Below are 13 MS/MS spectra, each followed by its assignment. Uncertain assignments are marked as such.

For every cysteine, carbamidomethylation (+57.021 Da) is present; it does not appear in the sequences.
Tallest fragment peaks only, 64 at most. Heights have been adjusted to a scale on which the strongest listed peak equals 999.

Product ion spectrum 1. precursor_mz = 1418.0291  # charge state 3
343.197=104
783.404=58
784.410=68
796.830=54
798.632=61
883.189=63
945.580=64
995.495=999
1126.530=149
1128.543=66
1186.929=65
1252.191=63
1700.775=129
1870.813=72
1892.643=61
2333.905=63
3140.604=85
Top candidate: TQLLDSAVATYPRVETLITESTYGNSSDIMPDQAFVYR [toss-up, 60%]
Assigned peaks: 343.197 b3+ | 783.404 y6+ | 995.495 y8+ | 1126.530 y9+

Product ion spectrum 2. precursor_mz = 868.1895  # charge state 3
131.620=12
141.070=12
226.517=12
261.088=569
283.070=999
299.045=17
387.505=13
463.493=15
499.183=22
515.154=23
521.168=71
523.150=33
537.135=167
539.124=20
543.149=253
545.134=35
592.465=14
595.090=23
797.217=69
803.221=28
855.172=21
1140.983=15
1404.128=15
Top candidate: no peptide assigned

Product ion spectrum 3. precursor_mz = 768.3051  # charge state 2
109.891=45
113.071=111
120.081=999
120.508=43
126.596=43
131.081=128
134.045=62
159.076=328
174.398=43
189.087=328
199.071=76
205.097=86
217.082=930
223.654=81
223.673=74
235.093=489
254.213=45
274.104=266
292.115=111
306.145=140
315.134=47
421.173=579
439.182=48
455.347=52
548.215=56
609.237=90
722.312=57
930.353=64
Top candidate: SEEGFDMLGMFGTD [very likely, 90%]
Calculated monoisotopic mass: 1534.5956 Da | Taxon: Nitrososphaera viennensis
Assigned peaks: 120.081 imm F | 131.081 internal-GT-CO | 134.045 y1+ | 159.076 internal-GT | 189.087 a2+ | 199.071 b2-H2O+ | 205.097 internal-GF | 217.082 b2+ | 235.093 y2+ | 274.104 y3-H2O+ | 292.115 y3+ | 306.145 internal-FGT | 421.173 y4-H2O+ | 439.182 y4+ | 609.237 y6-H2O+ | 722.312 y7-H2O+

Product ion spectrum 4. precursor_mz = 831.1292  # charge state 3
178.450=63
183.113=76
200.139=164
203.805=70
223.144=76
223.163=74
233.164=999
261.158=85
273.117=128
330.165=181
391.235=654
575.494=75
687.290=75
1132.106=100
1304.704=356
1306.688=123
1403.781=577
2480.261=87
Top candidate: LFGTNISELIVTDLDDKILPFK [toss-up, 60%]
Assigned peaks: 233.164 a2+ | 261.158 b2+ | 273.117 internal-GTN | 330.165 internal-ISE | 391.235 y3+ | 1304.704 y11+ | 1403.781 y12+

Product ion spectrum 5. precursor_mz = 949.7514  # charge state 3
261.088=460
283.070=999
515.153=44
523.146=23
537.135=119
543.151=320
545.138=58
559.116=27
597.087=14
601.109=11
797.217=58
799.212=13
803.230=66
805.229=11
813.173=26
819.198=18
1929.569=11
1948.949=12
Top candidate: unknown

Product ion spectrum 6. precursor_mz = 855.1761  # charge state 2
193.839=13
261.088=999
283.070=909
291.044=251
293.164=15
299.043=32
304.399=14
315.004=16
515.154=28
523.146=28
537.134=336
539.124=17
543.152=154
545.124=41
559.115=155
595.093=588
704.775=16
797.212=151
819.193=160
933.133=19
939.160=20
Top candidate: no reliable match

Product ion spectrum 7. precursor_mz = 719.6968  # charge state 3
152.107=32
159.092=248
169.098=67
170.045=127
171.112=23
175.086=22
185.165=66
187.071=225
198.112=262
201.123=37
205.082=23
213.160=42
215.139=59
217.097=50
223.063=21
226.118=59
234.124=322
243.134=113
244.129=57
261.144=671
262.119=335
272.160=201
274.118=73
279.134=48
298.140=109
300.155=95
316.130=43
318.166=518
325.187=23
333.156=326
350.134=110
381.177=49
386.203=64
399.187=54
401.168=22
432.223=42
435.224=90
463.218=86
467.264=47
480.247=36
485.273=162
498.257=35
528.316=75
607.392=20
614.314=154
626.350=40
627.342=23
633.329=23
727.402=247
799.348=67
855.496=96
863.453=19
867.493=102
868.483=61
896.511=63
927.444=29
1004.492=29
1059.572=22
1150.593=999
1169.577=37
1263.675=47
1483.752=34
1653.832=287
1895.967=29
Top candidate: HAIMHWQTHKRGAQHYR [toss-up, 50%]
Assigned peaks: 159.092 imm W | 435.224 b4-H2O+ | 627.342 y10++ | 1483.752 b12+

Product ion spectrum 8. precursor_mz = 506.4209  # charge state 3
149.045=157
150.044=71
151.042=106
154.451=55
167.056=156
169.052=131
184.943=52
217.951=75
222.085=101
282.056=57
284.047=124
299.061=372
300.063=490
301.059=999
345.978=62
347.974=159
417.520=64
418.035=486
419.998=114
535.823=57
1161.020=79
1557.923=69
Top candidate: no reliable match

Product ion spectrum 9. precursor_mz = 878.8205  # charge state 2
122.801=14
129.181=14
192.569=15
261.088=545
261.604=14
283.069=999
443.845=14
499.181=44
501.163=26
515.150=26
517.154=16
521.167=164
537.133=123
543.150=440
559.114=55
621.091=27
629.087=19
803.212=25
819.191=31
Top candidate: no peptide assigned

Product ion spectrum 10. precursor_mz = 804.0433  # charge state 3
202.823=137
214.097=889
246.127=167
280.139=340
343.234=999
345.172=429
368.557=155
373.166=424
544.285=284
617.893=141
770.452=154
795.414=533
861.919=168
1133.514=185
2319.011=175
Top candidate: WWWENAAHKECGLHFDPVK [toss-up, 60%]
Assigned peaks: 280.139 internal-AAH | 343.234 y3+ | 345.172 a2+ | 373.166 b2+ | 861.919 y15++

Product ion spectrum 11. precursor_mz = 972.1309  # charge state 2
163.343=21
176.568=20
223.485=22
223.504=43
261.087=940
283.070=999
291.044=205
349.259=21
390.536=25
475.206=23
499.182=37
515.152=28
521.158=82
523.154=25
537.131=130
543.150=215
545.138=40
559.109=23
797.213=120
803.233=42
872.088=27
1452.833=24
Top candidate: no reliable match

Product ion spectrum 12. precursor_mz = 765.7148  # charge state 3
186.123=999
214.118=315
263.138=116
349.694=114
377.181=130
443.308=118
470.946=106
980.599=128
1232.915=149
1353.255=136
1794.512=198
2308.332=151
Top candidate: NVYVYASVHDENTKNLDSVK [toss-up, 60%]
Assigned peaks: 186.123 a2+ | 214.118 b2+ | 263.138 internal-VY | 377.181 b3+

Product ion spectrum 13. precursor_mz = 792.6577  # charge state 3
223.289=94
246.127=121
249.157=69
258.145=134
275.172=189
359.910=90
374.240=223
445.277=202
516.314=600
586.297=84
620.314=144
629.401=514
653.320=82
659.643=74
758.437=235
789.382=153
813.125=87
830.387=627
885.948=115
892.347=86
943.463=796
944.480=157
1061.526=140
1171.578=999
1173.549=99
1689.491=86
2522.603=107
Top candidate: no reliable match

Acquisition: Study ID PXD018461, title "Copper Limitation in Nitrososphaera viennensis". The biological source of the sample is Nitrososphaera viennensis EN76. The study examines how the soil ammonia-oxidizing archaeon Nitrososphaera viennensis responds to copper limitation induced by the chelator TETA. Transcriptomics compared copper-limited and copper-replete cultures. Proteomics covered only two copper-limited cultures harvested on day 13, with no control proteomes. Biomass filtered, bead-beating lysis, TRIzol protein extraction, methanol/acetone wash, in-solution Lys-C/trypsin digestion, desalting; 0.5 µg peptides on EASY-Spray C18, label-free DDA HCD on Q Exactive Plus. Proteins were subjected to digestion with trypsin. The experiment used Q Exactive Plus as its mass spectrometer. The peak lists were processed by MaxQuant, which moves fragments of known charge to their 1+ m/z.